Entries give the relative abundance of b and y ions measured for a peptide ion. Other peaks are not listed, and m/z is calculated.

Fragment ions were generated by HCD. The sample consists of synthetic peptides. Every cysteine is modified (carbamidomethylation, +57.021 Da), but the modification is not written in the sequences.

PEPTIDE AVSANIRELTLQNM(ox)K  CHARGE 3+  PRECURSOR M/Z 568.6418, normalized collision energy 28
147.113 1 y1
171.113 13 b2
258.145 1 b3
294.148 1 y2
325.171 1 y5 2+
329.182 1 b4
375.694 1 y6 2+
408.191 2 y3
421.230 1 b8 2+
477.772 1 b9 2+
528.296 1 b10 2+
536.250 2 y4
574.808 1 y9 2+
631.350 2 y10 2+
649.334 2 y5
688.372 7 y11 2+
723.890 8 y12 2+
750.381 3 y6
767.406 100 y13 2+
816.941 2 y14 2+
841.453 1 b8
863.466 1 y7
954.537 1 b9
992.508 1 y8
1055.584 1 b10

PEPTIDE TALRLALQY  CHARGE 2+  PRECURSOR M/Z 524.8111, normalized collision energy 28
173.092 35 b2
182.081 84 y1
221.642 1 b4 2+
278.184 1 b5 2+
286.176 2 b3
310.140 27 y2
313.703 25 b6 2+
370.245 26 b7 2+
423.224 6 y3
434.274 25 b8 2+
442.277 12 b4
494.261 1 y4
555.361 10 b5
607.345 1 y5
626.398 61 b6
739.482 100 b7
763.446 5 y6
867.541 60 b8
876.530 15 y7
947.567 2 y8

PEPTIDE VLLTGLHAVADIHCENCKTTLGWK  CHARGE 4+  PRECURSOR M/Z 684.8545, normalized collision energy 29
147.113 26 y1
213.160 55 b2
390.214 7 y3
511.903 7 y12 3+
549.597 11 y13 3+
554.284 5 y9 2+
698.821 14 y11 2+
705.393 7 y6
714.007 18 y18 3+
767.350 12 y12 2+
770.709 15 y20 3+
802.075 4 b22 3+
804.391 45 y21 3+
823.893 32 y13 2+
842.086 100 y22 3+
879.781 20 y23 3+
916.925 11 y15 2+
952.461 11 b17 2+
966.459 13 y16 2+
1001.977 15 y17 2+
1070.507 14 y18 2+
1206.083 6 y21 2+
1396.635 5 y11

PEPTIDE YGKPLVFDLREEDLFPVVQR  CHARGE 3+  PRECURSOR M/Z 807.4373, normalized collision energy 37
175.119 24 y1
221.092 3 b2
299.687 3 y5 2+
303.178 5 y2
349.187 8 b3
402.246 5 y3
446.240 4 b4
501.314 3 y4
559.324 2 b5
598.367 28 y5
658.392 2 b6
694.370 4 y11 2+
745.436 7 y6
750.912 75 y12 2+
808.426 7 y13 2+
858.520 35 y7
881.960 13 y14 2+
931.494 18 y15 2+
973.547 6 y8
988.036 15 y16 2+
1036.562 100 y17 2+
1102.589 5 y9
1129.121 2 y19 2+
1231.632 8 y10
1447.758 2 b12

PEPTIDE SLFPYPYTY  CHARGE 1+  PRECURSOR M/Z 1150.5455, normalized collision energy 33
182.081 7 y1
201.123 27 b2
283.129 46 y2
348.192 9 b3
445.245 13 b4
446.192 12 y3
543.245 100 y4
608.308 4 b5
705.361 3 b6
706.308 16 y5
803.361 16 y6
950.429 5 y7

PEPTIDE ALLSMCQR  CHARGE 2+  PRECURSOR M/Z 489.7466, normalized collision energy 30
175.119 5 y1
185.128 37 b2
297.628 3 y4 2+
298.213 4 b3
303.178 2 y2
341.144 1 y5 2+
385.245 1 b4
397.686 6 y6 2+
463.208 13 y3
594.249 27 y4
681.281 100 y5
794.365 75 y6
907.449 2 y7

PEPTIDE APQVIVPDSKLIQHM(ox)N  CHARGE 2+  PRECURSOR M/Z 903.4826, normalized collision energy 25
133.061 2 y1
169.097 2 b2
280.096 5 y2
297.156 13 b3
396.224 43 b4
417.155 15 y3
509.308 56 b5
545.214 9 y4
599.798 4 y10 2+
608.377 71 b6
649.332 4 y11 2+
658.298 6 y5
705.874 4 y12 2+
755.408 8 y13 2+
763.938 7 b14 2+
771.382 6 y6
819.438 10 y14 2+
820.456 4 b8
837.456 20 b15 2+
867.964 14 y15 2+
899.477 2 y7
986.509 8 y8
1101.536 3 y9
1148.667 2 b11
1198.589 100 y10
1261.751 7 b12
1297.657 31 y11
1389.810 6 b13
1410.741 15 y12
1509.809 3 y13
1637.868 2 y14

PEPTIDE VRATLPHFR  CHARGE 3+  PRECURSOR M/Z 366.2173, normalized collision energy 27
175.119 18 y1
214.634 5 b4 2+
230.127 14 y3 2+
256.177 1 b2
278.653 100 y4 2+
319.703 5 b6 2+
322.187 48 y2
327.214 1 b3
335.195 2 y5 2+
388.232 5 b7 2+
421.238 3 y7 2+
428.262 77 b4
459.246 71 y3
541.346 84 b5
556.299 79 y4
638.398 3 b6

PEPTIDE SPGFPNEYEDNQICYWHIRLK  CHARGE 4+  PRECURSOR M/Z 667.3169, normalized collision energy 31
147.113 8 y1
185.092 14 b2
242.114 27 b3
260.197 7 y2
339.199 12 y7 3+
389.182 52 b4
416.298 27 y3
486.235 10 b5
508.295 12 y7 2+
529.382 20 y4
588.311 85 y8 2+
600.278 36 b6
644.853 69 y9 2+
666.441 37 y5
708.882 30 y10 2+
729.320 100 b7
760.029 6 y17 3+
765.904 39 y11 2+
823.417 79 y12 2+
852.520 22 y6
887.938 66 y13 2+
892.384 21 b8
969.470 20 y14 2+
1015.584 18 y7
1021.426 7 b9
1033.991 5 y15 2+
1136.453 8 b10
1175.614 21 y8

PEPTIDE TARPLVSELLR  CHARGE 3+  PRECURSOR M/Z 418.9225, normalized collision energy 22
173.092 2 b2
175.119 6 y1
201.147 2 y3 2+
213.627 1 b4 2+
265.668 1 y4 2+
270.169 9 b5 2+
288.203 14 y2
309.184 19 y5 2+
319.703 18 b6 2+
329.193 3 b3
358.719 3 y6 2+
363.219 10 b7 2+
401.287 40 y3
426.246 1 b4
427.740 2 b8 2+
463.787 1 y8 2+
484.282 1 b9 2+
530.330 26 y4
539.330 88 b5
541.838 12 y9 2+
577.356 10 y10 2+
617.362 100 y5
638.398 40 b6
716.430 6 y6
725.430 5 b7
854.473 6 b8
967.557 1 b9

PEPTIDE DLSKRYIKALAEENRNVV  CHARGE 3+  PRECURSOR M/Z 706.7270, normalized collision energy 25
118.086 6 y1
217.155 3 y2
229.118 7 b2
438.751 3 b7 2+
487.299 2 y4
502.798 65 b8 2+
522.278 4 y9 2+
538.317 49 b9 2+
594.859 100 b10 2+
601.342 24 y5
621.844 12 y11 2+
630.377 89 b11 2+
694.898 52 b12 2+
730.384 32 y6
759.420 27 b13 2+
759.917 18 y13 2+
816.441 5 b14 2+
859.427 50 y7
876.494 12 b7
894.492 5 b15 2+
930.464 65 y8
945.531 9 y16 2+
951.513 15 b16 2+
1001.047 13 b17 2+
1004.589 8 b8
1043.548 26 y9
1075.626 5 b9
1114.585 23 y10